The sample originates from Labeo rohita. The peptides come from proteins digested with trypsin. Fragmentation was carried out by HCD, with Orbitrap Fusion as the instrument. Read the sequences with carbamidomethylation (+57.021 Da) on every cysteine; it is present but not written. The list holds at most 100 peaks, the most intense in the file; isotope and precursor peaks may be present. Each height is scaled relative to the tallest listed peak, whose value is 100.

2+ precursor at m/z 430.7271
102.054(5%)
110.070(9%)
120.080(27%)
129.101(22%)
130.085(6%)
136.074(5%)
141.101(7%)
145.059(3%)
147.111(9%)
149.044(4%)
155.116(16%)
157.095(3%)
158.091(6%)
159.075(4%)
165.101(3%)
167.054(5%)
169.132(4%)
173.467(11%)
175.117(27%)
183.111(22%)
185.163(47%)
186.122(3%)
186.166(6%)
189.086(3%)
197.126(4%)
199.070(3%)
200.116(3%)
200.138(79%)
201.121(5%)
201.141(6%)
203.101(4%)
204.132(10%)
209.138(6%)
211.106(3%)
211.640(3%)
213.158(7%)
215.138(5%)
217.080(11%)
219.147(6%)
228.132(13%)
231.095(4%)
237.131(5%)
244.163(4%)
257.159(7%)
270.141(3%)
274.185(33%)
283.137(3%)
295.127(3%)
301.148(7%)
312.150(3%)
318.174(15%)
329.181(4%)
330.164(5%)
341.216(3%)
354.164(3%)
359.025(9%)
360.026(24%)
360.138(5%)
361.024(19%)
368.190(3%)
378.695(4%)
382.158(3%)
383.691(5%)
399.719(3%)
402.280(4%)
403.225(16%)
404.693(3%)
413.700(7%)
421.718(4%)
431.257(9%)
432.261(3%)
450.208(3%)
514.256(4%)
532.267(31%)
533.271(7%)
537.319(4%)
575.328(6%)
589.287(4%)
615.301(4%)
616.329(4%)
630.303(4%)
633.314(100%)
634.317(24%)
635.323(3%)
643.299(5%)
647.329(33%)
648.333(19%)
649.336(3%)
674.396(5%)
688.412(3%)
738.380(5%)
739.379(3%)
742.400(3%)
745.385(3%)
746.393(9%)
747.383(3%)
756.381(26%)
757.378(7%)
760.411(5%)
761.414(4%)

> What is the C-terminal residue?
Residue: arginine (R).

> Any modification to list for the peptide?
Modifications to report: none.

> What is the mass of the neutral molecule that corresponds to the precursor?
Neutral mass: 859.440 Da; formula: (m/z − 1.00728) × 2.

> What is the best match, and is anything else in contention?
NLTEEVR - 0.99

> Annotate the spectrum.
y(1) at 175.117, y(2) at 274.185, y(3) at 403.225, y(4) at 532.267, y(5) at 633.314, y(6) at 746.393, b(2) at 228.132, b(3) at 329.181, y(1)-NH3 at 158.091, y(2)-NH3 at 257.159, y(4)-H2O at 514.256, y(5)-H2O at 615.301, b(2)-NH3 at 211.106, b(3)-NH3 at 312.150, a(2) at 200.138, precursor-H2O^2 at 421.718, internal TEE at 360.138, immonium E at 102.054, a(2)+i at 201.141, y(4)+i at 533.271, y(5)+i at 634.317, y(5)+2i at 635.323

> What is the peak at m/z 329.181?
The signal at m/z 329.181 corresponds to b(3), namely the first 3 residues (NLT), charge 1+.